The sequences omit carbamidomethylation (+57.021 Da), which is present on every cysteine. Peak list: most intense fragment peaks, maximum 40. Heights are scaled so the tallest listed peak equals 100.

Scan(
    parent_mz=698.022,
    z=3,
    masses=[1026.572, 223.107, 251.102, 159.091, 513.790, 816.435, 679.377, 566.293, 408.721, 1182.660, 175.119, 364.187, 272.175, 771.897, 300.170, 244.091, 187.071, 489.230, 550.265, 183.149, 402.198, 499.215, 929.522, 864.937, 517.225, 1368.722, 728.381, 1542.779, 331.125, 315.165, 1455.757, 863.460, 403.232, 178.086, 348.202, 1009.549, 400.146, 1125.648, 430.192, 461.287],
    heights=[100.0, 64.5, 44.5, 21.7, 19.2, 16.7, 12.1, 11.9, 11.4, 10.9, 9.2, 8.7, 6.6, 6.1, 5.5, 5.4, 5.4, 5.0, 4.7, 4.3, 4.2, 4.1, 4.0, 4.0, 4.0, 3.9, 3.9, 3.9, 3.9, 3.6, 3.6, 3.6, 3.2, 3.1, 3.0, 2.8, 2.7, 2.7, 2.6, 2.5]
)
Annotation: y1 at 175.119, y3 at 403.232, y4 at 566.293, y5 at 679.377, y6 at 816.435, y6++ at 408.721, y7 at 929.522, y8 at 1026.572, y8++ at 513.790, y9 at 1125.648, y10 at 1182.660, y12 at 1368.722, y13 at 1455.757, y13++ at 728.381, y14 at 1542.779, y14++ at 771.897, y15++ at 864.937, b2 at 251.102, b3 at 364.187, b4 at 550.265, y8-NH3 at 1009.549, a2 at 223.107, int. GE at 187.071, int. GEG at 244.091, int. IW-CO at 272.175, int. IW at 300.170, int. SGEG at 331.125, int. PIH at 348.202, int. PIHL at 461.287, immonium W at 159.091
Peptide: SYIWSSGEGVPIHLYVER
Confidence: very strong, 99%
Matched intensity: 92%
Backbone bonds with an ion: 14 of 17
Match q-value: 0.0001
Residues the ladder does not order: S1-Y2, G7-E8, V16-E17

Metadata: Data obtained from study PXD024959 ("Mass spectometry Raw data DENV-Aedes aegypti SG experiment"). The study's record names Aedes aegypti and Dengue virus. The peptides result from digestion with trypsin.